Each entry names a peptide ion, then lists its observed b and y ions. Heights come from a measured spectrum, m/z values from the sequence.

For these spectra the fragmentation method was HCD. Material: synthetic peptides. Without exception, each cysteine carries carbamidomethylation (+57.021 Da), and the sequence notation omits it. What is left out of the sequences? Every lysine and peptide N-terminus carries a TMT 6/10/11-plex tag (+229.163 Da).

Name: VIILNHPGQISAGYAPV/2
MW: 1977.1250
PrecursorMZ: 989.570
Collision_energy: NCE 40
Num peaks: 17
215.139 51 y2
286.176 5 y3
329.239 41 b1
442.323 57 b2
537.337 22 b8^2
555.407 57 b3
601.366 40 b9^2
657.908 11 b10^2
668.491 52 b4
701.424 8 b11^2
736.943 2 b12^2
765.454 12 b13^2
782.534 100 b5
919.593 37 b6
1073.667 2 b8
1201.725 2 b9
1529.900 2 b13

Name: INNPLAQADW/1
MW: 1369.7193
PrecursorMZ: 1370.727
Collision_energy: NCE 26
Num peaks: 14
343.254 15 b1
457.297 21 b2
519.220 3 y4
571.340 89 b3
590.257 4 y5
668.393 13 b4
781.477 74 b5
800.394 34 y7
852.514 100 b6
914.437 4 y8
980.573 87 b7
1028.480 4 y9
1051.610 57 b8
1166.637 91 b9

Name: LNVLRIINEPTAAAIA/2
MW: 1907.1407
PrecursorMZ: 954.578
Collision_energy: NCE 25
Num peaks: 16
203.139 2 y2
343.254 2 b1
556.366 1 b3
614.351 6 y7
647.906 7 b9^2
696.432 1 b10^2
746.956 3 b11^2
782.475 12 b12^2
817.993 35 b13^2
825.551 1 b5
853.512 96 b14^2
857.436 1 y9
910.054 100 b15^2
1051.719 3 b7
1165.762 1 b8
1294.804 5 b9

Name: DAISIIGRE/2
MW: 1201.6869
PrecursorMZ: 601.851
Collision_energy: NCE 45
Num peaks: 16
148.060 13 y1
304.162 10 y2
345.197 83 b1
361.183 17 y3
416.234 65 b2
474.267 10 y4
528.324 11 b8^2
529.318 51 b3
587.351 7 y5
616.350 100 b4
674.383 11 y6
729.434 41 b5
787.467 6 y7
842.518 5 b6
858.504 33 y8
899.540 4 b7

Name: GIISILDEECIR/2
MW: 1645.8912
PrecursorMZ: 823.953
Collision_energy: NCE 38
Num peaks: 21
175.119 78 y1
287.192 77 b1
288.203 19 y2
400.276 96 b2
448.234 36 y3
513.360 58 b3
577.276 33 y4
600.392 67 b4
706.319 100 y5
713.476 43 b5
821.346 14 y6
826.560 23 b6
934.430 17 y7
941.587 51 b7
1047.514 8 y8
1070.630 12 b8
1134.546 26 y9
1199.672 10 b9
1247.630 19 y10
1359.703 4 b10
1360.714 8 y11

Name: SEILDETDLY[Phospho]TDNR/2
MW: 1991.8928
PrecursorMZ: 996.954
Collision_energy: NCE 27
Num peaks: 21
175.119 16 y1
289.162 100 y2
317.202 11 b1
404.189 4 y3
446.245 23 b2
505.237 9 y4
559.329 15 b3
672.413 18 b4
748.266 6 y5
787.440 45 b5
861.350 35 y6
916.482 18 b6
1017.530 6 b7
1077.425 8 y8
1132.557 23 b8
1206.467 15 y9
1245.641 4 b9
1321.494 8 y10
1434.578 7 y11
1547.662 4 y12
1704.745 13 b12

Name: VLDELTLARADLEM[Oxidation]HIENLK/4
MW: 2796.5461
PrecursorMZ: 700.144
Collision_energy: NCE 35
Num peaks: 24
329.239 6 b1
376.276 36 y1
442.323 3 b2
489.360 20 y2
491.798 9 y6^2
557.350 14 b3
565.315 4 y7^2
603.403 44 y3
620.877 3 b9^2
651.682 10 b15^3
686.392 14 b4
689.377 4 b16^3
713.909 24 b11^2
732.445 100 y4
770.451 13 b12^2
799.476 6 b5
834.972 66 b13^2
845.529 28 y5
900.524 6 b6
908.490 44 b14^2
977.019 7 b15^2
982.588 2 y6
1013.608 1 b7
1084.645 1 b8

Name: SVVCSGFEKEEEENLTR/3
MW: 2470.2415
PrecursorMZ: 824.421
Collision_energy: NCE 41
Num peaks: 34
175.119 76 y1
276.167 15 y2
317.202 100 b1
389.251 10 y3
416.271 97 b2
503.294 38 y4
515.339 60 b3
632.336 30 y5
675.370 24 b4
688.865 11 y9^2
726.900 11 b9^2
753.386 3 y10^2
761.379 25 y6
762.402 17 b5
791.421 12 b10^2
819.423 30 b6
826.920 3 y11^2
855.431 5 y12^2
855.942 12 b11^2
890.421 20 y7
898.947 6 y13^2
920.464 12 b12^2
966.492 13 b7
978.962 7 y14^2
984.985 8 b13^2
1019.464 16 y8
1028.496 8 y15^2
1042.006 8 b14^2
1078.031 2 y16^2
1095.534 15 b8
1149.072 6 b16^2
1376.722 3 y9
1709.854 1 y12
1796.886 2 y13